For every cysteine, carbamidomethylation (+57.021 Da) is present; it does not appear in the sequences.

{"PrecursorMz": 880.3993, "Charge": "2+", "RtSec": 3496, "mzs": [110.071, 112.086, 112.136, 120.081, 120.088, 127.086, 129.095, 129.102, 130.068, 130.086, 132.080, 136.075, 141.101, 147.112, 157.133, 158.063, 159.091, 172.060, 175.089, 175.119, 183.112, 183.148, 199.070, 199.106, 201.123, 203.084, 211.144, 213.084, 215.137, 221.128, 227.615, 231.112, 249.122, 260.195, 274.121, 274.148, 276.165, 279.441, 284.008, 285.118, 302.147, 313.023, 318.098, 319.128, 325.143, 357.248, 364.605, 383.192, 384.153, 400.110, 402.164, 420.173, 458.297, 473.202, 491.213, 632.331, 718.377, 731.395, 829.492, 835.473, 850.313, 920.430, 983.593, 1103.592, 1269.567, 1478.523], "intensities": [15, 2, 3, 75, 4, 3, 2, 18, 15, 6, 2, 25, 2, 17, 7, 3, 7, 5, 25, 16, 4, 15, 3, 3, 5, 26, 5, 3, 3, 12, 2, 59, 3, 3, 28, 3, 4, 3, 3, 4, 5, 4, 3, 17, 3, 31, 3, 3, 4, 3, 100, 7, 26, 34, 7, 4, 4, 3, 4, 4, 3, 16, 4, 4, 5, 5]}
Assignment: (ac)-EFTAWYSDMETPLK (prob. 0.90)
Calculated monoisotopic mass: 1758.7811 Da
Precursor mass error: +1.7 ppm
Share of listed intensity explained: 67%
Bond coverage: 10 of 13
Residues whose order the peaks leave open: W5-Y6, S7-D8, M9-E10
Assignments: 120.081 [immonium F]; 129.102 [y1-H2O]; 130.086 [y1-NH3]; 136.075 [immonium Y]; 147.112 [y1]; 159.091 [immonium W]; 172.060 [b1]; 183.148 [int PL-CO]; 199.106 [int TP]; 211.144 [int PL]; 221.128 [int FT-CO]; 231.112 [int FT-H2O]; 249.122 [int FT]; 260.195 [y2]; 319.128 [b2]; 357.248 [y3]; 402.164 [b3-H2O]; 420.173 [b3]; 458.297 [y4]; 473.202 [b4-H2O]; 491.213 [b4]; 718.377 [y6]; 920.430 [y8]; 1269.567 [y10]

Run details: organism=Homo sapiens. Proteins were digested with trypsin. Which fragmentation method? HCD.